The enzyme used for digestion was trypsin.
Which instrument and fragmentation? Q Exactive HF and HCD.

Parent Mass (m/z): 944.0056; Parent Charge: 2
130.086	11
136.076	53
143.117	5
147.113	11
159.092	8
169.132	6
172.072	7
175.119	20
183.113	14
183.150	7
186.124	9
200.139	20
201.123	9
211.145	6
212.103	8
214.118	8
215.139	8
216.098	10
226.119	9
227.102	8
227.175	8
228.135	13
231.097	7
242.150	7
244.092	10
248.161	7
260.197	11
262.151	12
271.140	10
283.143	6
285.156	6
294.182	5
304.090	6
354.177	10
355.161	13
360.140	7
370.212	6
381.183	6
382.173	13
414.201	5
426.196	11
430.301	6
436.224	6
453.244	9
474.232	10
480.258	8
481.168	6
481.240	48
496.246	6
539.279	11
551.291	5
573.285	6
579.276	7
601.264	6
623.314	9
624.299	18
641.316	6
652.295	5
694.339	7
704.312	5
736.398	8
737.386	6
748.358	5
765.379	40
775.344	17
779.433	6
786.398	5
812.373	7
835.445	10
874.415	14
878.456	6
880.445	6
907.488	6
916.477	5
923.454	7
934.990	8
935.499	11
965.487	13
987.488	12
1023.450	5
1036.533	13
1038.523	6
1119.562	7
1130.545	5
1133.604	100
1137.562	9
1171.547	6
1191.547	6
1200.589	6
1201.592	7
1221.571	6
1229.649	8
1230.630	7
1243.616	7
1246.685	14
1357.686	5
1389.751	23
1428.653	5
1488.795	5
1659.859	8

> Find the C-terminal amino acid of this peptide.
Lysine, symbol K.

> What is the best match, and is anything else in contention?
QVGNVE(+14.02)IPQEAFMAVLK
ID confidence: very likely, 90%

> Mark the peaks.
147.11 y1; 260.20 y2; 430.30 y4; 779.43 y7; 1036.53 y9; 1133.60 y10; 1246.69 y11; 1389.75 y12; 1488.80 y13; 1659.86 y15; 228.14 b2; 285.16 b3; 641.32 b6; 130.09 y1-NH3; 1229.65 y11-NH3; 381.18 b4-H2O; 382.17 b4-NH3; 480.26 b5-H2O; 481.24 b5-NH3; 623.31 b6-H2O; 624.30 b6-NH3; 736.40 b7-H2O; 737.39 b7-NH3; 200.14 a2; 934.99 precursor-H2O²⁺; 935.50 precursor-NH3²⁺; 271.14 VGN internal; 355.16 PQE internal; 414.20 GNVE(+14.02) internal; 426.20 PQEA internal

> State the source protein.
Elongation factor 4 (lepA, A0A1H4KYF5, Maribacter dokdonensis), residues 579 to 595.

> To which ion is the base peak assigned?
At m/z 1133.604: y10, corresponding to the last 10 residues (PQEAFMAVLK), charge 1+.